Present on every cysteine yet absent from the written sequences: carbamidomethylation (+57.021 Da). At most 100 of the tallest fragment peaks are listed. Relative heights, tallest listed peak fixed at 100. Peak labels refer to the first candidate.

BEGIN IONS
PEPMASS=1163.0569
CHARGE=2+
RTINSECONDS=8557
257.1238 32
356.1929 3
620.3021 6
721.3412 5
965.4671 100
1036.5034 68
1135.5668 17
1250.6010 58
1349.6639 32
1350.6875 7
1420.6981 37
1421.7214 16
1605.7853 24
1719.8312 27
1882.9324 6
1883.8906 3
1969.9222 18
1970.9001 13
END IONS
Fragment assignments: 257.1238 = b3 | 356.1929 = b4 | 620.3021 = y6 | 721.3412 = y7 | 965.4671 = y9 | 1036.5034 = y10 | 1135.5668 = y11 | 1250.6010 = y12 | 1349.6639 = y13 | 1420.6981 = y14 | 1605.7853 = y16 | 1719.8312 = y17 | 1969.9222 = y19
Proposed sequence: GAQVSYNGQAVDVAPFTSGETAR
Match confidence: 0.99
Modifications: none
Molecular formula: C99H153N29O36
Monoisotopic mass: 2324.1033 Da
Matched intensity: 91%
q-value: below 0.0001

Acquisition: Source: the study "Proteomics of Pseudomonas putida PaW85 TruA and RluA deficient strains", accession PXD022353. Biological source: Pseudomonas putida KT2440. Sample conditions: strain: PaW85 (KT2440 isogenic); material: whole cells; genotype: rluA deletion; medium: M9 glucose + casamino acids; time: mid-log phase. Protease for the digest: trypsin. Run on LTQ Orbitrap XL.